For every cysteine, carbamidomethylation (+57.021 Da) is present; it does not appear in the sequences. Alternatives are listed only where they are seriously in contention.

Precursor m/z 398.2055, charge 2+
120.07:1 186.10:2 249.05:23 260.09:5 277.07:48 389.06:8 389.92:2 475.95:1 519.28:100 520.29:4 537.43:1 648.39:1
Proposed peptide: FEPAGFK
Assignment confidence: fairly high
Mods: none | Molecular formula: C39H54N8O10 | Backbone bonds with an ion: 1 of 6 | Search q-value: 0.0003 | From protein: Uncharacterized oxidoreductase YfjR (yfjR, O34969)
Peak assignments:
- 249.05: a2
- 277.07: b2
- 389.06: precursor-H2O 2+
- 519.28: y5
- 520.29: y5 isotope

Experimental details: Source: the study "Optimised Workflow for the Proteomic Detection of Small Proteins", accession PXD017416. Organism of origin: Bacillus subtilis subsp. subtilis str. 168. Sample details: strain: 168 trp+; material: cells; extract: trypsin digest; method: LTQ Orbitrap Elite, CID. The peptides result from digestion with trypsin. The spectra were recorded with CID fragmentation. Fragments were measured at unit resolution, so match them within 0.5 m/z.